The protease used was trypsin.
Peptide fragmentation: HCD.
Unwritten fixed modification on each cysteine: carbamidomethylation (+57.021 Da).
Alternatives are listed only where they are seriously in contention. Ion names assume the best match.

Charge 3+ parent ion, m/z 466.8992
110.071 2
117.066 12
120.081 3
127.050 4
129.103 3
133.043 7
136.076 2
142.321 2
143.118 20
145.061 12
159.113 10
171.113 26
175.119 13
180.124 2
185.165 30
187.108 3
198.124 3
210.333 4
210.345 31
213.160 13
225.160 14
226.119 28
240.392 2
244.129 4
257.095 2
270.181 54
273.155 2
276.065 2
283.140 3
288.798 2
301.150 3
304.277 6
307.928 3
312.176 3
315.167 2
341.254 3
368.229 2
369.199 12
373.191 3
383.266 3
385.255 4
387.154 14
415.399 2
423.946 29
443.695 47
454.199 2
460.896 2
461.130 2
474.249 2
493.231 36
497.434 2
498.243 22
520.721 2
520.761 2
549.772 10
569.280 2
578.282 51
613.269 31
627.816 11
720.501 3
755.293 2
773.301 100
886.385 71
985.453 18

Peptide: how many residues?
It has 13 residues.

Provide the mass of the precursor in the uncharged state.
1397.676 Da, the result of (m/z minus 1.00728) times 3.

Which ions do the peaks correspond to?
110.071 [imm. H], 117.066 [a2], 127.050 [b2-H2O], 133.043 [imm. C(cam)], 143.118 [internal GL-CO], 145.061 [b2], 159.113 [internal SV-CO], 171.113 [internal GL], 175.119 [y1], 185.165 [internal LV-CO], 187.108 [internal SV], 213.160 [internal LV], 226.119 [b3-H2O], 244.129 [b3], 270.181 [internal VGL], 273.155 [a4], 276.065 [internal CD], 283.140 [b4-H2O], 301.150 [b4], 312.176 [y2], 369.199 [y3], 373.191 [internal VIC], 383.266 [internal GLVI], 387.154 [y6^2], 443.695 [y7^2], 460.896 [precursor-H2O^3], 493.231 [y8^2], 498.243 [y4], 549.772 [y9^2], 569.280 [y10-H2O^2], 578.282 [y10^2], 613.269 [y5], 627.816 [y11^2], 755.293 [y6-H2O], 773.301 [y6], 886.385 [y7], 985.453 [y8]

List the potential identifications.
GSVGLVICDEGHR
Estimated probability: 0.99

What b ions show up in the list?
b2, b3 and b4.